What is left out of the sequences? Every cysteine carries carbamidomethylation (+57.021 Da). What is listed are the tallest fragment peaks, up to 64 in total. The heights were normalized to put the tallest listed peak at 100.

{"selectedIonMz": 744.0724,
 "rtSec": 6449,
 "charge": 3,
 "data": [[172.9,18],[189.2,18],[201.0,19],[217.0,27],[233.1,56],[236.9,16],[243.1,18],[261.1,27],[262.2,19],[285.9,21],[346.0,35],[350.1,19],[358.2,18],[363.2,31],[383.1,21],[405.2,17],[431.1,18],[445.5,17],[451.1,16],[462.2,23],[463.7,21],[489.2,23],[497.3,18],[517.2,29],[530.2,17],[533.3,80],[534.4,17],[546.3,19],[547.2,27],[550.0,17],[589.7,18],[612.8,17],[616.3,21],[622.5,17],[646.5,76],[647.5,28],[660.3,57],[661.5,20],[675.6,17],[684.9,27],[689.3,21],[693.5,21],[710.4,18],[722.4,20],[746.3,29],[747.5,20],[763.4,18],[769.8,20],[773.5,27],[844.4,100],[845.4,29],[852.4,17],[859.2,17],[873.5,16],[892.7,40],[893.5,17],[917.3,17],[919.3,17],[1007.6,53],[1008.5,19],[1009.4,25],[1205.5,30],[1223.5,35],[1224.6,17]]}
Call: IFITNAIYADTYVVIAVTDK (confidence 99%)
Modified residues: none | Elemental formula: C105H164N22O31 | Monoisotopic mass: 2229.1933 Da | Mass error: +0.9 ppm | Intensity explained: 44% | Bonds covered: 8 of 19 | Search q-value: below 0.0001 | Source protein: Acyl-CoA dehydrogenase, C-terminal domain protein (HMPREF0389_00744, D6GPX1) | Organism: Filifactor alocis | Observed mass: 2229.195 Da | Order taken from the database: I1-F2, I3-A6, Y8-Y12, T18-K20
Fragment matches: 844.4 y8; 533.3 y5; 646.5 y6; 660.3 b6; 233.1 a2; 1007.6 y9 or b9; 346.0 a3; 1223.5 y11 or b11; 363.2 y3; 845.4 y8 isotope; 647.5 y6 isotope; 261.1 b2; 684.9 b12-H2O 2+; 773.5 b7; 462.2 y4; 243.1 b2-H2O; 612.8 y11 2+ or b11 2+; 534.4 y5 isotope

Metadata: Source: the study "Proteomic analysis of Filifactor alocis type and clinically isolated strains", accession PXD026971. The sample was prepared from Filifactor alocis. The sample: material: cells; medium: fastidious anaerobe agar; time: 3 days; extract: tryptic digest (PreOmics iST). Proteins were digested with trypsin. Spectra were recorded on Orbitrap Fusion using HCD fragmentation. Fragment tolerance: 0.5 m/z.